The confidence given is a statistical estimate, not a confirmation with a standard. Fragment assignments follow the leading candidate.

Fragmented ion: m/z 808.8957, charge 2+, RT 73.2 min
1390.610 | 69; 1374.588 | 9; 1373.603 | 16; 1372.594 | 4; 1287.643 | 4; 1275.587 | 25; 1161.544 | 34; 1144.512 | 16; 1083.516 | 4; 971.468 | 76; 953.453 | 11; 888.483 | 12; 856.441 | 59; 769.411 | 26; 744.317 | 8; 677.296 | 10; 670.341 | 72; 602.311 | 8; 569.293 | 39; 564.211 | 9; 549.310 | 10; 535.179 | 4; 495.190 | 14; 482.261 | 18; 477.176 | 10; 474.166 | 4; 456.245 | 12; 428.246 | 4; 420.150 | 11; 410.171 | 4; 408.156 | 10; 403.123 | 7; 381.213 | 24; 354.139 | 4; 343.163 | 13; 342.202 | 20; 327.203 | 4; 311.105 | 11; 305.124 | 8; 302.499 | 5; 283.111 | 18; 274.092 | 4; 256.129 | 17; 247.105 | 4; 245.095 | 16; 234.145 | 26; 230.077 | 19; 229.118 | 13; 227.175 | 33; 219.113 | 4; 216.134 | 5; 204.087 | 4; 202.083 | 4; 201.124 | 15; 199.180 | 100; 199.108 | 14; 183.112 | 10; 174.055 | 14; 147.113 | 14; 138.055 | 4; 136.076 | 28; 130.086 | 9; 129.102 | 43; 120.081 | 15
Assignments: y1+ +K at 147.113; y2+ +S at 234.145; y3+ +F at 381.213; y4+ +T at 482.261; y5+ +S at 569.293; y6+ +T at 670.341; y7+ +V at 769.411; y8+ +S at 856.441; y9+ +D at 971.468; y10+ +W(+3.99) at 1161.544; y11+ +N at 1275.587; y12+ +D at 1390.610; b2+ +LL at 227.175; b3+ +D at 342.202; b4+ +N at 456.245; y1-H2O+ at 129.102; y1-NH3+ at 130.086; y2-H2O+ at 216.134; y9-H2O+ at 953.453; y10-NH3+ at 1144.512; y12-H2O+ at 1372.594; b6-NH3+ at 744.317; a2+ at 199.180; int VT-H2O at 183.112; int VT at 201.124; int DN-CO at 202.083; int LD at 229.118; int DN at 230.077; int NW(+3.99) at 305.124; int LDN at 343.163; int DNW(+3.99) at 420.150; int DNW(+3.99)D at 535.179; imm F at 120.081
Peptide candidates:
1) LLDNW(+3.99)DSVTSTFSK, probability 90%
Modified residues: oxidation to kynurenine on W5; Molecular formula: C71H109N17O26; Theoretical neutral mass: 1615.7730 Da; Bond coverage: 12 of 13; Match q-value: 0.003; Measured neutral mass: 1615.777 Da; Residues whose order the peaks leave open: none

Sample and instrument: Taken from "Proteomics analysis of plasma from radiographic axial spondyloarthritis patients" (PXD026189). The sample was sourced from Homo sapiens. Conditions of this sample: material: depleted plasma; treatment: adalimumab; clinical group: axial spondyloarthritis, non-responder. The digestion used trypsin. Instrument: Q Exactive HF.